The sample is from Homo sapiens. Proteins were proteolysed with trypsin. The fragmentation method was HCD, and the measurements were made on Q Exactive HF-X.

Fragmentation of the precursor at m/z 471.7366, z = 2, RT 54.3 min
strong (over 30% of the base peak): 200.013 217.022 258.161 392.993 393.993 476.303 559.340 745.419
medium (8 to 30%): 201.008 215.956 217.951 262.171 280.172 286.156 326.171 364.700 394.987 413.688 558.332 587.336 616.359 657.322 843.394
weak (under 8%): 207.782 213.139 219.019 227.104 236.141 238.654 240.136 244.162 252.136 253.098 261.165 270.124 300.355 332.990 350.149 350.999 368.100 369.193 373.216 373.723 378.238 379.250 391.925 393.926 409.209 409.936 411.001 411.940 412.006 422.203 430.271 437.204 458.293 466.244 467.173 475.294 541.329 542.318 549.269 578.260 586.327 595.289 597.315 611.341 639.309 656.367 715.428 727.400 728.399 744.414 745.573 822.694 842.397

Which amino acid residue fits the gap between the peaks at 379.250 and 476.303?
The residue mass of proline (P) is 97.053, which matches the gap of 97.053.

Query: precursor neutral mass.
Computed: 941.459 Da. Method: (m/z − 1.00728) × 2.

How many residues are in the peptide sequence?
Residue count: 7.

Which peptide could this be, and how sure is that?
VWT[Phospho]PVEK[Label:2H(4)]
Estimated probability: 0.98
Other contenders: n/a

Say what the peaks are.
238.654 [y4++] | 258.161 [a2] | 262.171 [y2-H2O] | 280.172 [y5-H3PO4++] | 286.156 [b2] | 326.171 [internal-PVE] | 368.100 [internal-WT[Phospho]] | 369.193 [b3-H3PO4] | 373.216 [y6-H3PO4++] | 379.250 [y3] | 413.688 [y6-NH3++] | 422.203 [y6++] | 458.293 [y4-H2O] | 466.244 [b4-H3PO4] | 467.173 [b3] | 476.303 [y4] | 559.340 [y5-H3PO4] | 639.309 [y5-H2O] | 657.322 [y5] | 745.419 [y6-H3PO4] | 843.394 [y6]

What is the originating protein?
Protein FAM53B (FAM53B, Q14153), residues 137 to 143.

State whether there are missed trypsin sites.
There are none.